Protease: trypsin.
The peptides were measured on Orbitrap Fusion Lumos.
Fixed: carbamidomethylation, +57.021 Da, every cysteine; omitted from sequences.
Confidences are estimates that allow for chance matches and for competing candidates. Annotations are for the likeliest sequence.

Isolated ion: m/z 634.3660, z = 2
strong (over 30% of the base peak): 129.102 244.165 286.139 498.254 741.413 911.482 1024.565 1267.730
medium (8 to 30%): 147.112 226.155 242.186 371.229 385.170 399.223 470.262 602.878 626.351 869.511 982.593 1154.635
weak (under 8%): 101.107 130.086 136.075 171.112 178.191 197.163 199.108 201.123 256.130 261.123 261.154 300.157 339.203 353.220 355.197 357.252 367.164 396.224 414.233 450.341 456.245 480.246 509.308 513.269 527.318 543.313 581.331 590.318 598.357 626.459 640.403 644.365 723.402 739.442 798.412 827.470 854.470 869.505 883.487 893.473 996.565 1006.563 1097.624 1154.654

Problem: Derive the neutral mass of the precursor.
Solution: Result 1266.717 Da; calc: (m/z − 1.00728) × 2.

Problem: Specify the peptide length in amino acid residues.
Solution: The peptide is 12 residues long.

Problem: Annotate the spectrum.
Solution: 101.107 immonium K; 129.102 y1-H2O; 130.086 y1-NH3; 147.112 y1; 171.112 b2; 199.108 int(PT); 226.155 y2-H2O; 242.186 int(LK); 244.165 y2; 256.130 int(PTG); 286.139 b3; 300.157 int(GEI); 357.252 y3; 371.229 a4; 385.170 int(PTGE); 399.223 b4; 414.233 int(GDLK); 456.245 b9++; 498.254 int(PTGEI); 509.308 b5-H2O; 527.318 b5; 543.313 y5; 626.351 y6-H2O; 644.365 y6; 723.402 y7-H2O; 741.413 y7; 869.511 y8; 883.487 a9; 893.473 b9-H2O; 911.482 b9; 982.593 y9; 996.565 a10; 1006.563 b10-H2O; 1024.565 b10; 1097.624 y10; 1154.635 y11; 1267.730 parent

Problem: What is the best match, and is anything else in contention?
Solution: IGDLKPTGEIPK
Match confidence: 0.99
Other contenders: -

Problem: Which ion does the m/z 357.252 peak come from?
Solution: Peak at m/z 357.252, assigned y3: the last 3 residues (IPK), charge 1+.

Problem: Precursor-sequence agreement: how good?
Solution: Against the calculated m/z of 634.3665, the error is -0.7 ppm.

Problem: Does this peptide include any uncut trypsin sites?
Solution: None were missed.